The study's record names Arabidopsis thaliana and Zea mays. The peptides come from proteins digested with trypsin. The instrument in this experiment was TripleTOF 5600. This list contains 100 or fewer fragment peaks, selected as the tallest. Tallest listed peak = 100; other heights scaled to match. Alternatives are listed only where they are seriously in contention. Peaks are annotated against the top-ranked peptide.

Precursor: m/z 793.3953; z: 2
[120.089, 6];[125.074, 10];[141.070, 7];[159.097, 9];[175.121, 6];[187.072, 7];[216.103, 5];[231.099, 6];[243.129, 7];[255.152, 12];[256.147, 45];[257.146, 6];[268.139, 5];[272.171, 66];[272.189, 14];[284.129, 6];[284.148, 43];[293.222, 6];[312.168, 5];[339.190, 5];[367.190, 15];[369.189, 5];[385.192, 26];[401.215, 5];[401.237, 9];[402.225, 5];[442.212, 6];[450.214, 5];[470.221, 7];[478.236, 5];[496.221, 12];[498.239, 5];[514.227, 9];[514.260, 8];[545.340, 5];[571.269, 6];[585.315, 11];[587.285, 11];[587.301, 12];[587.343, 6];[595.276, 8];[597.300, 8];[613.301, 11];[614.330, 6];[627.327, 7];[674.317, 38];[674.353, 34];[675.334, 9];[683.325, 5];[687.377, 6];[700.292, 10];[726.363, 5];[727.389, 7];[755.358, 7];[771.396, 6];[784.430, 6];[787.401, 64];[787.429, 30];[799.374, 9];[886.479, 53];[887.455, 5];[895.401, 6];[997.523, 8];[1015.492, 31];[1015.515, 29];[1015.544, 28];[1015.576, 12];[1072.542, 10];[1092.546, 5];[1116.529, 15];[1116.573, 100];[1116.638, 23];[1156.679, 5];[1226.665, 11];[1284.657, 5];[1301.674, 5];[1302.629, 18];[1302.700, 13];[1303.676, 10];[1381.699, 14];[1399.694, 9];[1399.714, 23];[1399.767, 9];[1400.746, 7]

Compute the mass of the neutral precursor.
It is 1584.776 Da, since (m/z − 1.00728) × 2 gives that value.

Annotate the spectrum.
- 175.121: y1 +R
- 272.171: y2 +P
- 401.215: y3 +E
- 587.301: y4 +W
- 674.317: y5 +S
- 787.401: y6 +L
- 886.479: y7 +V
- 1015.515: y8 +E
- 1116.573: y9 +T
- 1302.629: y10 +W
- 1399.694: y11 +P
- 187.072: b2 +GE
- 284.129: b3 +P
- 470.221: b4 +W
- 571.269: b5 +T
- 700.292: b6 +E
- 799.374: b7 +V
- 255.152: y2-NH3
- 385.192: y6-H2O++
- 997.523: y8-H2O
- 1284.657: y10-H2O
- 1381.699: y11-H2O
- 442.212: a4
- 231.099: internal TE
- 514.227: internal EPWT
- 613.301: internal PWTEV

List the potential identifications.
1. GEPWTEVLSWEPR (0.90)

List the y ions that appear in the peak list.
y1, y2, y3, y4, y5, y6, y7, y8, y9, y10 and y11.